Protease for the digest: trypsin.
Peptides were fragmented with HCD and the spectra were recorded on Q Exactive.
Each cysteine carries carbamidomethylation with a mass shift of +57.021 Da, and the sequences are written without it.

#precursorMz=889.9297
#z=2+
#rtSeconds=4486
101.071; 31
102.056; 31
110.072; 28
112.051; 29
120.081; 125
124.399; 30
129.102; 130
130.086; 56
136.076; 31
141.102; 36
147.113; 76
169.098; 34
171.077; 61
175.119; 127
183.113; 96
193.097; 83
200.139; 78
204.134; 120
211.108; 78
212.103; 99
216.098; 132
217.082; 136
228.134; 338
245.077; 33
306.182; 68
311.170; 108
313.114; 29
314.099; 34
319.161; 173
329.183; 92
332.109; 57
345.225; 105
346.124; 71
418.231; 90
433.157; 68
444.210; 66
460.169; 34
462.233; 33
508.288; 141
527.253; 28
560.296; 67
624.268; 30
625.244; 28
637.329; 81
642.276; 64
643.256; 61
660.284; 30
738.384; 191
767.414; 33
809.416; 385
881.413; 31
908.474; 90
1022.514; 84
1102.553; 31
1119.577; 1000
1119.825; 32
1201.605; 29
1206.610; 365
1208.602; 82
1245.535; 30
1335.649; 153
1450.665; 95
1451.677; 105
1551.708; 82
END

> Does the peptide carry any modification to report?
No, there is none to report.

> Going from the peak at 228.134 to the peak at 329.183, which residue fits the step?
A gap of 101.049 fits threonine (T), residue mass 101.048.

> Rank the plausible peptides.
LNTDESPNVATEYGIR [high, 99%]

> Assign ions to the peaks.
175.12: y1
345.23: y3
508.29: y4
637.33: y5
738.38: y6
809.42: y7
908.47: y8
1022.51: y9
1119.58: y10
560.30: y10(2+)
1206.61: y11
1335.65: y12
1450.67: y13
1551.71: y14
228.13: b2
329.18: b3
444.21: b4
660.28: b6
1102.55: y10-17
211.11: b2-17
311.17: b3-18
642.28: b6-18
643.26: b6-17
200.14: a2
881.41: p-17(2+)
212.10: internal-PN
216.10: internal-NT
217.08: internal-TD
245.08: internal-DE
314.10: internal-DES-18
332.11: internal-DES
346.12: internal-TDE
433.16: internal-TDES
460.17: internal-NTDE
102.06: Imm-E
136.08: Imm-Y
1451.68: y13 isotope

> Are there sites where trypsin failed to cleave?
Zero.

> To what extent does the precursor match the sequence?
The theoretical m/z is 889.9314, which gives an error of -1.9 ppm.